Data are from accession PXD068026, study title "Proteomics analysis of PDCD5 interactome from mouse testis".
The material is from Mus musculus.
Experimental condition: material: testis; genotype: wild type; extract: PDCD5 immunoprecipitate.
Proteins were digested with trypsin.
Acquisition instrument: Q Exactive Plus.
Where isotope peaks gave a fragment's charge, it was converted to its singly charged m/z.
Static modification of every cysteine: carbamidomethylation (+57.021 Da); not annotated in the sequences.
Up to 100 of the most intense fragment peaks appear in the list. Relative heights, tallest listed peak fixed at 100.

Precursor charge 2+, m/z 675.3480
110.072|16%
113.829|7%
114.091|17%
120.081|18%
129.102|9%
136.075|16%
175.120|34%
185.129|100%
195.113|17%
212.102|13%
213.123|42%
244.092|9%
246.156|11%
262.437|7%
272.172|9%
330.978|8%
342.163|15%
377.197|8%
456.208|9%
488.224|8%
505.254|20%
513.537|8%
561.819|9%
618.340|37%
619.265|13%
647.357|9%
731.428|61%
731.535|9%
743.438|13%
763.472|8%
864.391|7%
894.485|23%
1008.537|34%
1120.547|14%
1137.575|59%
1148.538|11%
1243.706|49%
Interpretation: [Acetyl]-AVENYLIQMAR
Probability: 85%
Chemical formula: C59H96N16O18S
Precursor error: +0.4 ppm
Intensity explained: 70%
Bond coverage: 9 of 10
From protein: Programmed cell death protein 5 (Pdcd5, P56812)
Protein positions: 69-79
Taxon: Mus musculus
Neutral mass: 1348.681 Da
Order not shown by the fragments: A1-V2
Matched peaks:
136.075,imm. Y
175.120,y1
185.129,a2
195.113,b2-H2O
213.123,b2
244.092,internal EN
246.156,y2
342.163,b3
377.197,y3
456.208,b4
488.224,y4-NH3
505.254,y4
618.340,y5
619.265,b5
731.428,y6
894.485,y7
1008.537,y8
1120.547,y9-NH3
1137.575,y9